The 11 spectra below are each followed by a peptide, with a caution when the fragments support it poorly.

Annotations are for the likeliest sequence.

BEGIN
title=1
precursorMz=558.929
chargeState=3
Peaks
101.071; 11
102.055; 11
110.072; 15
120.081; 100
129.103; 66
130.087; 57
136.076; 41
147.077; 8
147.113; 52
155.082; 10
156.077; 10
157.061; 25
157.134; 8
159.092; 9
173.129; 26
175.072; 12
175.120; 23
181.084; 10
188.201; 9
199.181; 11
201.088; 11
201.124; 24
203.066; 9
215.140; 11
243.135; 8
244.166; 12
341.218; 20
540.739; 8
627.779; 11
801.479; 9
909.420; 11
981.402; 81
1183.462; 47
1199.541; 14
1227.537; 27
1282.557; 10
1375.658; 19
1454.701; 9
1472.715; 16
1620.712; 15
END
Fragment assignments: 147.113 y1 +K, 1375.658 y12, 1472.715 y13 +P, 203.066 b2 +SD, 1183.462 b11, 129.103 y1-H2O, 130.087 y1-NH3, 1454.701 y13-H2O, 175.072 a2, 120.081 immonium F
Interpretation: SDPGLLTNTMDVFVK and a calcium ion in place of two protons (+37.947 Da), position not fixed by the fragments
Confidence in the match: low, 40%

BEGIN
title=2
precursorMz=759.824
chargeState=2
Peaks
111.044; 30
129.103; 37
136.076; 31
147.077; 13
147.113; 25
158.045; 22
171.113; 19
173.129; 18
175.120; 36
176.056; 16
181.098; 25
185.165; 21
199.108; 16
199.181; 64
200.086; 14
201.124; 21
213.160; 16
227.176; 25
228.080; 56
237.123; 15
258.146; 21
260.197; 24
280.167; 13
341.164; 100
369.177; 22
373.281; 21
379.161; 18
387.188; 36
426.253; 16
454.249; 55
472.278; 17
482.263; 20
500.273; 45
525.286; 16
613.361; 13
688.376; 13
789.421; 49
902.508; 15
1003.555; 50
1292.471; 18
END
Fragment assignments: no assignments
Interpretation: not identified

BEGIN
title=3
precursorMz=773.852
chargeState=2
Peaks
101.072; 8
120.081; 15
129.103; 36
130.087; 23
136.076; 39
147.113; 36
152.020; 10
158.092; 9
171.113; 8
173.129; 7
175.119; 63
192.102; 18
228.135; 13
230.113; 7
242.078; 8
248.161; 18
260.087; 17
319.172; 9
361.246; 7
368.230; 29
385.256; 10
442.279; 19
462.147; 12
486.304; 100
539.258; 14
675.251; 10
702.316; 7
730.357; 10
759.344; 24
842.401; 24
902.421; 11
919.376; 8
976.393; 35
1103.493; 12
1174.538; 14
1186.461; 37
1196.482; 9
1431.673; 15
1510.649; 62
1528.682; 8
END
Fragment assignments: 147.113 y1 +K, 248.161 y2 +T, 361.246 y3 +L, 902.421 y8, 1103.493 y10 +SN, 1174.538 y11 +A, 1431.673 y14 +GSL, 260.087 b3 +DGS, 1186.461 b12, 129.103 y1-H2O, 130.087 y1-NH3, 242.078 b3-H2O, 136.076 immonium Y
Interpretation: DGSLASNPYSGDLTK and a sodium ion in place of a proton (+21.982 Da), position not fixed by the fragments
Confidence in the match: fairly high, 90%
Protein match: Ubiquitin-associated protein 2-like (UBAP2L, Q14157)
Location: 850-864

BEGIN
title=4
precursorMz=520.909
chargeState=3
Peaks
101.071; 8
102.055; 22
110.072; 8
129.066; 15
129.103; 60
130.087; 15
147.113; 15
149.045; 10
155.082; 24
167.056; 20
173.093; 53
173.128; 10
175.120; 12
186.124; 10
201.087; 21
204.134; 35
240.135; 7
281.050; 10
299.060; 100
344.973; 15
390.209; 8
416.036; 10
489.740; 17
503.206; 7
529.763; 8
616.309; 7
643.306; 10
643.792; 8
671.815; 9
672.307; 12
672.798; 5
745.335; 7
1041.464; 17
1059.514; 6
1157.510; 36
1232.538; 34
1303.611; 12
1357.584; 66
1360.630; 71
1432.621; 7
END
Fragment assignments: 147.113 y1 +K, 204.134 y2 +G, 1303.611 y16, 1360.630 y17 +G, 745.335 y18++ +E, 201.087 b2 +AE, 1357.584 b17, 129.103 y1-H2O, 130.087 y1-NH3, 186.124 y2-H2O, 643.306 y16-H2O++, 643.792 y16-NH3++, 671.815 y17-H2O++, 672.307 y17-NH3++, 173.093 a2, 101.071 int. GA-CO, 129.066 int. GA, 155.082 int. PG, 240.135 int. APA, 102.055 immonium E
Interpretation: AEGGGGGGRPGAPAAGDGK + a sodium ion in place of a proton (+21.982 Da) (site open)
Confidence in the match: low, 40%

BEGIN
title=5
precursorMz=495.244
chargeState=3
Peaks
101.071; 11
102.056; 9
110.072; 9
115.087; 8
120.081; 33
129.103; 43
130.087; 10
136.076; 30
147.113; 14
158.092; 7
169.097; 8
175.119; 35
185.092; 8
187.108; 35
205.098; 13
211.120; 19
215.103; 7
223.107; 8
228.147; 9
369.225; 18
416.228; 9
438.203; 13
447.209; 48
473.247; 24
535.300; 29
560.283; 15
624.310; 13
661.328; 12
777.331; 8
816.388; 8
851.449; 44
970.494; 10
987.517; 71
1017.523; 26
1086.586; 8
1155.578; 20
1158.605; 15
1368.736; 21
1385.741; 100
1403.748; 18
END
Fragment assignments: 175.119 y1 +R, 816.388 y7, 1155.578 y11, 215.103 b2 +DV, 158.092 y1-NH3, 187.108 a2, 101.071 immonium Q, 102.056 immonium E
Interpretation: DVNPGGKEETPGQR
Confidence in the match: medium, 65%

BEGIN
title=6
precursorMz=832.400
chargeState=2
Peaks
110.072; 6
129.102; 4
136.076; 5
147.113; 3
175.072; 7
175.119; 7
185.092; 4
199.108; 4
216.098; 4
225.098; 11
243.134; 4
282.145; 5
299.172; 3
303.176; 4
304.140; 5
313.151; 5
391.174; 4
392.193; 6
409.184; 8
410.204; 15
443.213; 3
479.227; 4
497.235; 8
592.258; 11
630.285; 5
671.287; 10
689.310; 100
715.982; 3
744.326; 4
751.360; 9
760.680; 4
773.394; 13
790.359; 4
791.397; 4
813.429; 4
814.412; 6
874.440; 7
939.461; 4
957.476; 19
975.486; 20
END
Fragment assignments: 592.258 y6, 689.310 y7 +P, 790.359 y8 +T, 185.092 b2 +SP, 409.184 b4 +HS, 874.440 b9, 975.486 b10 +T, 175.072 y2-H2O, 304.140 b3-H2O, 391.174 b4-H2O, 957.476 b10-H2O, 199.108 int. TP, 216.098 int. SQ, 225.098 int. HS, 282.145 int. PSP, 313.151 int. PSQ, 410.204 int. PPSQ, 497.235 int. PPSQS, 110.072 immonium H
Interpretation: SPHSPSPIATPPSQSSS
Confidence in the match: fairly high, 90%
Modified residues: none
Theoretical neutral mass: 1662.7849 Da
Intensity explained: 69%
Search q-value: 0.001
Protein match: Bcl-2-associated transcription factor 1 (BCLAF1, Q9NYF8)
Location: 225-241

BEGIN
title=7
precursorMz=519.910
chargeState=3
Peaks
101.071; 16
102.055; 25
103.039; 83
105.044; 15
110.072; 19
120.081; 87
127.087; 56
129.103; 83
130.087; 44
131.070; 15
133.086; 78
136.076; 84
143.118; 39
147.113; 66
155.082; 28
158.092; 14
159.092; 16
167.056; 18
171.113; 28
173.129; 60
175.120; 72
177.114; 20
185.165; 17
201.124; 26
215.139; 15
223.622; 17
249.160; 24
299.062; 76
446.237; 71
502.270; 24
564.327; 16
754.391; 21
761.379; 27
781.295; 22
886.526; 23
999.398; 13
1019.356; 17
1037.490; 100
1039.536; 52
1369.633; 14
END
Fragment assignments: 175.120 y1 +R, 446.237 y4 +PSS, 223.622 y4++, 1369.633 y13, 781.295 b8, 999.398 b10 +FA, 158.092 y1-NH3, 120.081 immonium F
Interpretation: TSGTEPADFALPSSR and a sodium ion in place of a proton (+21.982 Da), position not fixed by the fragments
Confidence in the match: low, 40%

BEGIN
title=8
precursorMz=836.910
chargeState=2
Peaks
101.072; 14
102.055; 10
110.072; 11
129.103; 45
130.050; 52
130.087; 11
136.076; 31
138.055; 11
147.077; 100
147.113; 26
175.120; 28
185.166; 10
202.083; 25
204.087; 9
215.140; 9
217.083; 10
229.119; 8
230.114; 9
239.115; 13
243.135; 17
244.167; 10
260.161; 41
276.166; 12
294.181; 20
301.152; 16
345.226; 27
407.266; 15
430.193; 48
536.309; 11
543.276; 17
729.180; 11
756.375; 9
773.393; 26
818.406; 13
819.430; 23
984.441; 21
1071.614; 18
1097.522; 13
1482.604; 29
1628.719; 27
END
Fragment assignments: 147.077 y1 +Q, 260.161 y2 +L, 239.115 b2 +TH, 984.441 b9, 1097.522 b10 +L, 130.050 y1-NH3, 243.135 y2-NH3, 230.114 int. SAA, 101.072 immonium Q, 102.055 immonium E, 110.072 immonium H
Interpretation: THISSQNSELSSAALQ
Confidence in the match: fairly high, 90%
Modified residues: none
Theoretical neutral mass: 1671.8064 Da
Intensity explained: 35%
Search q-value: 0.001
Protein match: Telomere-associated protein RIF1 (RIF1, Q5UIP0)
Location: 62-77

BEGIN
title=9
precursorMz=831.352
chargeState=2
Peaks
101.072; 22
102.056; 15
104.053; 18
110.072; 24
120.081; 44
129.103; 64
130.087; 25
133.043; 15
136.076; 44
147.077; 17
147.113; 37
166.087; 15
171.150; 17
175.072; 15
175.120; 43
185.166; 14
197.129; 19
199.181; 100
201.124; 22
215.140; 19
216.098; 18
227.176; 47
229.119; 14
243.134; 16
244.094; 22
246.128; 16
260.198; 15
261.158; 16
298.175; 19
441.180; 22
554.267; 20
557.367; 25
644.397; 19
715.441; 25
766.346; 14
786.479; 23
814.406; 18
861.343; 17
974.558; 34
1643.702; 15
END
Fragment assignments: 166.087 y1 +F, 861.343 y7, 227.176 b2 +IL, 261.158 y2-H2O, 199.181 a2, 102.056 immonium E, 120.081 immonium F, 133.043 immonium C(cam)
Interpretation: ILENSEDSSPEC(+57.02)LF and a sodium ion in place of a proton (+21.982 Da), position not fixed by the fragments
Confidence in the match: low, 40%

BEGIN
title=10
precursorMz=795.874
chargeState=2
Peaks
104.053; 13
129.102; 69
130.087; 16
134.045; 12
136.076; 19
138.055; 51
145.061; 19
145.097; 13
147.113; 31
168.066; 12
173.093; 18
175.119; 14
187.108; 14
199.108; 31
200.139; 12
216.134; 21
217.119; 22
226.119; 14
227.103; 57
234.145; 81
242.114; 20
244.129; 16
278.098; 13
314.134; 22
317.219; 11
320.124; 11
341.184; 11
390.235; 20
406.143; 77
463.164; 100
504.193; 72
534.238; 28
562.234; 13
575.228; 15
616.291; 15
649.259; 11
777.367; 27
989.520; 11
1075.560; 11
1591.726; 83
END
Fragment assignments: 134.045 y1 +D, 278.098 y3 +SG, 504.193 y5 +PE, 575.228 y6 +A, 173.093 b2 +TA, 242.114 b3-H2O, 341.184 b4-H2O, 145.097 a2
Interpretation: TASVLSKDDVAPESGD
Confidence in the match: medium, 65%

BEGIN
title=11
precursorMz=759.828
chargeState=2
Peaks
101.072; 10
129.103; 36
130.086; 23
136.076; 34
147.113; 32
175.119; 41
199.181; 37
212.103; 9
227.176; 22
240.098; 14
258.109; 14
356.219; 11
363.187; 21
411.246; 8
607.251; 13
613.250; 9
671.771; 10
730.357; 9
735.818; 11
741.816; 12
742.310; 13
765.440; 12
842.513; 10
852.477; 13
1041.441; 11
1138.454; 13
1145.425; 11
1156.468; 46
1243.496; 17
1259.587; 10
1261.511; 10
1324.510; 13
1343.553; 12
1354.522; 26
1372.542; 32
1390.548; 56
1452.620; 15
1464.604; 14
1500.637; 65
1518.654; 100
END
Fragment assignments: 147.113 y1 +K, 363.187 y3 +SE, 227.176 b2 +IL, 356.219 b3 +E, 1041.441 b10, 1156.468 b11 +D, 1243.496 b12 +S, 1372.542 b13 +E, 129.103 y1-H2O, 130.086 y1-NH3, 1145.425 y11-H2O, 1138.454 b11-H2O, 1354.522 b13-H2O, 199.181 a2, 1518.654 precursor
Interpretation: ILELSGSSSEDSEK, carrying a calcium ion in place of two protons (+37.947 Da) at an undetermined site
Confidence in the match: low, 40%

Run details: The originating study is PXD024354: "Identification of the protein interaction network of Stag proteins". The material is from Homo sapiens. Protease for the digest: trypsin. These spectra were measured on Q Exactive. Fragment m/z values are singly charged equivalents where a charge could be assigned, and as recorded otherwise.